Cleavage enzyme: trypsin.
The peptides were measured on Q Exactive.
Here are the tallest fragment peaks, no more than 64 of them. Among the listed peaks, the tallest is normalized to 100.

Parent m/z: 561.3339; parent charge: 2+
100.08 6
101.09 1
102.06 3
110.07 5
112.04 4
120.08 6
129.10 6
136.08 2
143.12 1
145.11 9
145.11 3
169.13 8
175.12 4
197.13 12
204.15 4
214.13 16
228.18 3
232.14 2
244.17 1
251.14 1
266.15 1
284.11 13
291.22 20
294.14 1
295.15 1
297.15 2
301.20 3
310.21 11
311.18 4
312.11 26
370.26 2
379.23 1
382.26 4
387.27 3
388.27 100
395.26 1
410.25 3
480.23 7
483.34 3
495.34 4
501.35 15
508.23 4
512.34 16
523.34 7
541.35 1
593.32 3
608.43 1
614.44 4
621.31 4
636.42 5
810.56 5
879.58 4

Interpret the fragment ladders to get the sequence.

Precursor at m/z 561.3339 and 2+, hence neutral mass 1120.653 Da.

The y series goes from the C-terminus, and its starting value is water plus a proton (19.018):
y1 291.22: +272.20 = K(+144.10)
y2 388.27: +97.05 = P
y3 501.35: +113.08 = L/I
y4 614.44: +113.09 = L/I
y6 810.56: +196.12 = possibly P + V
Gap from the last y ion to MH+: 311.10 = S(+79.97) with the terminal +144.10

From a start of one proton (1.007), the b ions read from the N-terminal end:
b1 312.11: +311.10 = S(+79.97) with the terminal +144.10
b3 508.23: +196.12 = possibly P + V
b4 621.31: +113.08 = L/I
Remainder from the last b ion to MH+ minus water: 482.34 = a gap that this step does not resolve

These singly charged ions give only part of the sequence: [iTRAQ4plex]-S[Phospho][gap 196.12]LLPK[iTRAQ4plex]. L is written for L/I.

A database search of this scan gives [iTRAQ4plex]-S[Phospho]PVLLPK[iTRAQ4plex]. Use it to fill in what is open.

196.12 = PV (calculated 196.121)
The whole peptide comes to 1120.650 Da, against 1120.653 measured.

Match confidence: confident, 99%
Fragment matches:
ion	m/z
tag ion	145.11
internal PV-CO	169.13
internal PV	197.13
a_1	284.11
y_1	291.22
internal PVL	310.21
b_2-H3PO4	311.18
b_1	312.11
y_2-H2O	370.26
y_2	388.27
b_3-H3PO4	410.25
a_3	480.23
y_3-H2O	483.34
y_3	501.35
b_3	508.23
precursor-H3PO4++	512.34
b_4-H3PO4	523.34
a_4	593.32
y_4	614.44
b_4	621.31
b_5-H3PO4	636.42
y_6	810.56